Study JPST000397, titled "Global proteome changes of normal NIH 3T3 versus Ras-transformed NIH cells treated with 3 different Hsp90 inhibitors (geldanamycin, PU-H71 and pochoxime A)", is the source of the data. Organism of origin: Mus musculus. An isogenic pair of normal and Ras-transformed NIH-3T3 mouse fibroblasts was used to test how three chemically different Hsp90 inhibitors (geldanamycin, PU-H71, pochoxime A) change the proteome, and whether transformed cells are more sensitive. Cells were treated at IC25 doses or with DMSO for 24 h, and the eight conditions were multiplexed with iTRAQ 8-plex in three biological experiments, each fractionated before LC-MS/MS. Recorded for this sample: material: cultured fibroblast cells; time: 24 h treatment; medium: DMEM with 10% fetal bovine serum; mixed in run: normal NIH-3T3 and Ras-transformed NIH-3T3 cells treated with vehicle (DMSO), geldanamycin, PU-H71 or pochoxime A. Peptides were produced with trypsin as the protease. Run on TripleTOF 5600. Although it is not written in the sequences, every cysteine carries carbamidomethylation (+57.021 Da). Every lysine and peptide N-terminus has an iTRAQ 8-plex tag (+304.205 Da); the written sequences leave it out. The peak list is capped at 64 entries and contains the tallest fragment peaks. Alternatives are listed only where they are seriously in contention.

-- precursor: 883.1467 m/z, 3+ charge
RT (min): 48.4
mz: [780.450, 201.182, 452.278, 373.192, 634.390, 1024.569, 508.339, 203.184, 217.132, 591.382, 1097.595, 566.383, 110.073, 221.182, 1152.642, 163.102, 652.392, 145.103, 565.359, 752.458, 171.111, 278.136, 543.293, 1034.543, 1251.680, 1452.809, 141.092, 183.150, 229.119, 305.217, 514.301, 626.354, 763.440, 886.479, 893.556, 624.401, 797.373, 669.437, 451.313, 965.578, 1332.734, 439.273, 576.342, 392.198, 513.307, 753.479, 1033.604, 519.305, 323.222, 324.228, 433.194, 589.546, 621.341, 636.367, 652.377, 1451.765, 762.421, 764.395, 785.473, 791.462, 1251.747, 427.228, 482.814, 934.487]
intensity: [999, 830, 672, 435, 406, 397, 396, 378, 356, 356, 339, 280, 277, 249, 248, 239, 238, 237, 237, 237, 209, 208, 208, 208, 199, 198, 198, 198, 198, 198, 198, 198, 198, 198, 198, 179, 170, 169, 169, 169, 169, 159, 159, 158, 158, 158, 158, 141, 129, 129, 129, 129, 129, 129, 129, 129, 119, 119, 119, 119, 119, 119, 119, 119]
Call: FLSQPFQVAEVFTGHM(+15.99)GK [99%]
Modifications: oxidation on M16
Formula: C108[13C]14H187N29[15N]2O32S
Calculated mass: 2646.4090 Da
Error: +3.5 ppm
Share of listed intensity explained: 34%
Cleavages seen: 10 of 17
Protein match: ATP synthase F(1) complex catalytic subunit beta, mitochondrial (Atp5f1b, P56480)
Protein's organism: Mus musculus
Observed mass: 2646.418 Da
Matched peaks: 451.313 -> y1 | 508.339 -> y2 | 934.487 -> y14^2 | 452.278 -> b1 | 565.359 -> b2 | 652.392 -> b3 | 780.450 -> b4 | 1024.569 -> b6 | 1152.642 -> b7 | 1251.680 -> b8 | 1451.765 -> b10 | 634.390 -> b3-H2O | 763.440 -> b4-NH3 | 624.401 -> a3 | 752.458 -> a4 | 110.073 -> imm. H